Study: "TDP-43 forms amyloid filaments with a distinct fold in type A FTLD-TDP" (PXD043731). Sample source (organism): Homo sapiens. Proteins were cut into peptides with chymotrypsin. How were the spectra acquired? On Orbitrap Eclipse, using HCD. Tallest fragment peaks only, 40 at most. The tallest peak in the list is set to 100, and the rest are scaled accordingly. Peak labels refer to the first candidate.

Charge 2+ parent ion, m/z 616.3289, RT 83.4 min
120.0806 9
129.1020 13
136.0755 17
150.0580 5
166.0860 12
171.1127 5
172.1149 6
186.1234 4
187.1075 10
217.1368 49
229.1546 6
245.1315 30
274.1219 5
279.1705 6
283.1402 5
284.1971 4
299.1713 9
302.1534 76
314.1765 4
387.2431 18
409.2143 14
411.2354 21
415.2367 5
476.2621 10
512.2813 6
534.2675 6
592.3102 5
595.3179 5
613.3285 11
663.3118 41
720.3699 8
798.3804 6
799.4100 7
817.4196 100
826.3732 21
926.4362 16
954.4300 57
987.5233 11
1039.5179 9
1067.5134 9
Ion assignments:
mz,ion
592.3102,y5
720.3699,y7
817.4196,y8
409.2143,y8(2+)
987.5233,y10
245.1315,b2
302.1534,b3
415.2367,b4
799.4100,y8-H2O
217.1368,a2
387.2431,a4
171.1127,internal IG
186.1234,internal GK
283.1402,internal PGAG
284.1971,internal IGL
411.2354,internal PGAGK
512.2813,internal PGAGKT
Peptide: MIGLPGAGKTTW
Confidence in the match: high
Modified residues: none; Chemical formula: C56H90N14O15S; Calculated monoisotopic mass: 1230.6431 Da; Explained intensity: 56%; Bond coverage: 5 of 11; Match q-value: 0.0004; Protein match: Heterogeneous nuclear ribonucleoprotein U (HNRNPU, Q00839); Location: 502-513; Taxon: Homo sapiens; Measured neutral mass: 1230.643 Da; Specificity: one end was not made by the enzyme; Order taken from the database: M1-I2, G6-A7, G8-W12